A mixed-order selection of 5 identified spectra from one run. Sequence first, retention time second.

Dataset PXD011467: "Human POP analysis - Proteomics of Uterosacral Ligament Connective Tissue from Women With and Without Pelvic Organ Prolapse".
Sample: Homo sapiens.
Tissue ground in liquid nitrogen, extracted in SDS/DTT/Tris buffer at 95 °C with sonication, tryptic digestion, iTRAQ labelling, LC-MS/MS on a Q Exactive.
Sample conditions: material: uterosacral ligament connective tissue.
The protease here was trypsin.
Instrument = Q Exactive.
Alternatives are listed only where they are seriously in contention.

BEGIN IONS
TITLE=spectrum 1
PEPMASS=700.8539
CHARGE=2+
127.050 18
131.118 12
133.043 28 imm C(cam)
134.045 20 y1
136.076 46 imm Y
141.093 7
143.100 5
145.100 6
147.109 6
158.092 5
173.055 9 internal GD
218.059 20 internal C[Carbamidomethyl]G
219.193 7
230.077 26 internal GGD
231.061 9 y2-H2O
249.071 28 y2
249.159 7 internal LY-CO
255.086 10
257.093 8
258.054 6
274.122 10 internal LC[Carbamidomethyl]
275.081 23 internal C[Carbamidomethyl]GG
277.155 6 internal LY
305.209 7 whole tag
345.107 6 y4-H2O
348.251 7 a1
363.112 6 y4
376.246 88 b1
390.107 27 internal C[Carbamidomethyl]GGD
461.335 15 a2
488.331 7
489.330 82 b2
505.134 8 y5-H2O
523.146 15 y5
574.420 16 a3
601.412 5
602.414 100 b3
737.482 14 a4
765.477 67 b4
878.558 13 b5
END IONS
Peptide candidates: {"[iTRAQ8plex]-ALLYLC[Carbamidomethyl]GGDD": "confident"}
tR = 77.0 min

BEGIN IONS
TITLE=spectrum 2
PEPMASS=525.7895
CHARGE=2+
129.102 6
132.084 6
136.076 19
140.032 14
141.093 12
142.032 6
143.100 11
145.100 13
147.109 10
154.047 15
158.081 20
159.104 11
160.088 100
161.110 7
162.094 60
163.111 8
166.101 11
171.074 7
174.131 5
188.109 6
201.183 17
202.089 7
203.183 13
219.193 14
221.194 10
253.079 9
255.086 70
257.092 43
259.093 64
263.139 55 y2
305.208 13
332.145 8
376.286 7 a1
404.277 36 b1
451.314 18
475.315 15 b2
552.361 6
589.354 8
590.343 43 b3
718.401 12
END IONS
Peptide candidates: {"[iTRAQ8plex]-VADPTPF": "probable"}
tR = 52.2 min

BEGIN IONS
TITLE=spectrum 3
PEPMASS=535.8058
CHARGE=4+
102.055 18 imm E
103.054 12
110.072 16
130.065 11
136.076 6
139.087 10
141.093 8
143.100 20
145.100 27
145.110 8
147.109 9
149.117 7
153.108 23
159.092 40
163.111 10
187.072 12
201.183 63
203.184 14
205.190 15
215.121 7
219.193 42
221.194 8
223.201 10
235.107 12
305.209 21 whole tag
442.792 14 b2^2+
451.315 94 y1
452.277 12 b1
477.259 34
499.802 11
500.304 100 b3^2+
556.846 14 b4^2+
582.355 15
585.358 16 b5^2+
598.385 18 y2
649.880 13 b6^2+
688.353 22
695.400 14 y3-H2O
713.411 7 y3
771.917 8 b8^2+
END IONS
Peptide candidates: {"[iTRAQ8plex]-FK[iTRAQ8plex]DLGEEN[Deamidated]FK[iTRAQ8plex]": "probable"}
tR = 46.7 min

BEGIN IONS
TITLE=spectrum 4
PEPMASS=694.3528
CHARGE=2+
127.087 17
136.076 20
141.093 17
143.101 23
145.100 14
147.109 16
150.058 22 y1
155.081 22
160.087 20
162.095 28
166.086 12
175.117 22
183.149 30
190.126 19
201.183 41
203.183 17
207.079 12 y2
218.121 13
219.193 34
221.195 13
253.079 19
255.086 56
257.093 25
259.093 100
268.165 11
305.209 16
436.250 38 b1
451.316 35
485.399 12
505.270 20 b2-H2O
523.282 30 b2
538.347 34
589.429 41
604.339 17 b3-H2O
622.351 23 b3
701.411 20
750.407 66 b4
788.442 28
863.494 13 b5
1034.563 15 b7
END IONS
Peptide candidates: {"[iTRAQ8plex]-MSVQLGNFGM": "confident"}
tR = 77.1 min

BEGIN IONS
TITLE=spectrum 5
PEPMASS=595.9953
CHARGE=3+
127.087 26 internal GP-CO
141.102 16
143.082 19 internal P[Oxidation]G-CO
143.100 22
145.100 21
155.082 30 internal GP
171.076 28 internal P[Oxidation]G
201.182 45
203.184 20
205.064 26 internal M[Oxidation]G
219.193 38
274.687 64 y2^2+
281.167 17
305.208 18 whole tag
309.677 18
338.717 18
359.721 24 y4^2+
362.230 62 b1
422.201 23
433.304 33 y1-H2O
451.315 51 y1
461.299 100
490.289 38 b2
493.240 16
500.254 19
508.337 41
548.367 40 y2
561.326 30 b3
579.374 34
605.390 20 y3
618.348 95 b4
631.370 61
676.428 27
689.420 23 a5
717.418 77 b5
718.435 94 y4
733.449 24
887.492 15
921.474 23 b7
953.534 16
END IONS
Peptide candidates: {"[iTRAQ8plex]-GQAGVM[Oxidation]GFP[Oxidation]GPK[iTRAQ8plex]": "probable"}
tR = 28.5 min